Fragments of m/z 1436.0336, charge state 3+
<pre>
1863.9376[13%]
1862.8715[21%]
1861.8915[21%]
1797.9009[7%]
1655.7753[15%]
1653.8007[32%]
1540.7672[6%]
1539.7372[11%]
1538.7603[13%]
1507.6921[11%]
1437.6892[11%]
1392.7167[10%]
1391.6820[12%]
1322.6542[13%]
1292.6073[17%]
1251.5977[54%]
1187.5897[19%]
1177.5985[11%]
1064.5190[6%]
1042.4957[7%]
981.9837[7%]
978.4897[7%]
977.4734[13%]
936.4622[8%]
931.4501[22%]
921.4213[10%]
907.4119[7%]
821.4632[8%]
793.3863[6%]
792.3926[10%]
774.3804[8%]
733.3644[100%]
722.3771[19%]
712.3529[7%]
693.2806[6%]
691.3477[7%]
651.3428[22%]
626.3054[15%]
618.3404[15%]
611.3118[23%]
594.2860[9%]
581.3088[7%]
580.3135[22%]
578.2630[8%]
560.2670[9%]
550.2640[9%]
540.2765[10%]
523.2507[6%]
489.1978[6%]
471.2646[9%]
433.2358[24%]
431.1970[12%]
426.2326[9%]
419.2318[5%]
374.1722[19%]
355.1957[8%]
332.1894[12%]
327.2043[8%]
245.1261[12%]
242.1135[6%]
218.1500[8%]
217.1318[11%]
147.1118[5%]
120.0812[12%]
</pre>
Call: RTNVFDPFSLDVFDPFEGFLTPSGLANAPAM[Oxidation]DVAAFTNAK
How sure: 99%
Other candidates: none
PTMs: oxidation on M31; Precursor error: +1.4 ppm; Source protein: 17.6 kDa class I heat shock protein 3 (HSP17.6C, P13853); Position in protein: 12-51; Precursor neutral mass: 4305.079 Da
Peak assignments:
* 147.1118 = y1
* 218.1500 = y2
* 332.1894 = y3
* 433.2358 = y4
* 580.3135 = y5
* 651.3428 = y6
* 722.3771 = y7
* 821.4632 = y8
* 936.4622 = y9
* 1251.5977 = y12
* 626.3054 = y12²⁺
* 1322.6542 = y13
* 1507.6921 = y15
* 1861.8915 = y19
* 931.4501 = y19²⁺
* 981.9837 = y20²⁺
* 471.2646 = b4
* 618.3404 = b5
* 733.3644 = b6
* 977.4734 = b8
* 1064.5190 = b9
* 1177.5985 = b10
* 1292.6073 = b11
* 1391.6820 = b12
* 1538.7603 = b13
* 1653.8007 = b14
* 1042.4957 = b18²⁺
* 1797.9009 = y19-CH4SO
* 217.1318 = int(PF-CO)
* 242.1135 = int(PSG)
* 245.1261 = int(PF)
* 355.1957 = int(PSGL)
* 374.1722 = int(PFE)
* 426.2326 = int(PSGLA)
* 489.1978 = int(DPFE)
* 540.2765 = int(PSGLAN)
* 560.2670 = int(PFSLD)
* 120.0812 = imm. F

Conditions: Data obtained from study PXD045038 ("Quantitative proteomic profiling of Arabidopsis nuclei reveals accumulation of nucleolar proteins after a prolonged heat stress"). The sample was prepared from Arabidopsis thaliana. Sample conditions: strain: Col-0; material: seedling nuclei; time: 15-day-old seedlings; medium: MS medium with 1% sucrose; extract: nuclear protein extract. Proteolysis: trypsin. MS/MS acquired on Q Exactive Plus.